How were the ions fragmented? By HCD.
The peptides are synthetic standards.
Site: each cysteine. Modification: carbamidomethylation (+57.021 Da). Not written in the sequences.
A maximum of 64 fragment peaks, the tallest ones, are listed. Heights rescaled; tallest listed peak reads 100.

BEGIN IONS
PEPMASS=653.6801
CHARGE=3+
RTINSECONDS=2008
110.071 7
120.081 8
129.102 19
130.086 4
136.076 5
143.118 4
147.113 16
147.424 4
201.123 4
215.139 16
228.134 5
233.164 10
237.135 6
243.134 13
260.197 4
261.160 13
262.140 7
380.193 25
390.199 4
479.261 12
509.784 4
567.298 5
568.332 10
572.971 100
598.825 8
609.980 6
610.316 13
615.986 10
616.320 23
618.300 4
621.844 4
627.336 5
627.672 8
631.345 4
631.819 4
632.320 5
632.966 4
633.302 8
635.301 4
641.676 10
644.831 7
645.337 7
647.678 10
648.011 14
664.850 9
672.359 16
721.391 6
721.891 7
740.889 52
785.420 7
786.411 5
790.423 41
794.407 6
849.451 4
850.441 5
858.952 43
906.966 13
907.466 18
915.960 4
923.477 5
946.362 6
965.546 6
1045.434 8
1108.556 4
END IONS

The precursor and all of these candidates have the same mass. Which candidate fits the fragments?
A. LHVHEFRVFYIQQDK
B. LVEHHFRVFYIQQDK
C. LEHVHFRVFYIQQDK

Choose C, LEHVHFRVFYIQQDK. Matched b and y ions by option: 15 for A, 17 for B and 21 for C.

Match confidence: very high, 99%
Interpreted peaks:
* 110.071 = immonium H
* 120.081 = immonium F
* 129.102 = y1-18
* 130.086 = y1-17
* 136.076 = immonium Y
* 147.113 = y1
* 215.139 = a2
* 237.135 = HV internal
* 243.134 = b2
* 262.140 = y2
* 380.193 = b3
* 390.199 = y3
* 479.261 = b4
* 509.784 = b8^2
* 572.971 = y13^3
* 598.825 = y9^2
* 615.986 = y14^3
* 616.320 = b5
* 631.345 = y5
* 647.678 = prec-18^3
* 648.011 = prec-17^3
* 664.850 = b10^2
* 672.359 = y10^2
* 721.391 = b11^2
* 721.891 = b11^2 13C
* 740.889 = y11^2
* 785.420 = b12^2
* 790.423 = y12^2
* 794.407 = y6
* 849.451 = b13^2
* 850.441 = y13-17^2
* 858.952 = y13^2
* 906.966 = b14^2
* 907.466 = b14^2 13C
* 923.477 = y14^2